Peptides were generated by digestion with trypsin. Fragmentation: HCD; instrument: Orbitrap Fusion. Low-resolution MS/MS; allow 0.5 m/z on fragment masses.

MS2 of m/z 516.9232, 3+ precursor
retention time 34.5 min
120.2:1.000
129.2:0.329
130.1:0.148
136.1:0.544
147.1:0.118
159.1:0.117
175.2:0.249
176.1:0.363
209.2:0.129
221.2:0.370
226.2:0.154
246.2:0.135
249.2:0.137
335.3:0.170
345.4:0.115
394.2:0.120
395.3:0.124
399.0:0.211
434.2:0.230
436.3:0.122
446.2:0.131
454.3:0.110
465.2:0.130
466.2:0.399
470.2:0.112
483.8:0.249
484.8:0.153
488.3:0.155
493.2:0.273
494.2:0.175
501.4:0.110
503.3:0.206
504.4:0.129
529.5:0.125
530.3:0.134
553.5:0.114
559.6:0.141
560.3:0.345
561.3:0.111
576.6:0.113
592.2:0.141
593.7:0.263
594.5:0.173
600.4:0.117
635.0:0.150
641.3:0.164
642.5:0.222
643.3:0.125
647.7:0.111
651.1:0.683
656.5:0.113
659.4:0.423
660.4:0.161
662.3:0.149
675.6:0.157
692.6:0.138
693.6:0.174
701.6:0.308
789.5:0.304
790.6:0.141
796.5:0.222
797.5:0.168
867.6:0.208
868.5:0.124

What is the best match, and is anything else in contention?
* FTNGYVAHGVSGPSR	99%

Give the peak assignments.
{"imm F": 120.2, "imm Y": 136.1, "y1": 175.2, "a2": 221.2, "b2": 249.2, "a3": 335.3, "y8++": 399.0, "b8++": 446.2, "y10++": 483.8, "y5": 503.3, "y13++": 651.1, "y7": 659.4, "y7 13C": 660.4, "y14++": 701.6, "y8": 796.5, "y9": 867.6, "y9 13C": 868.5}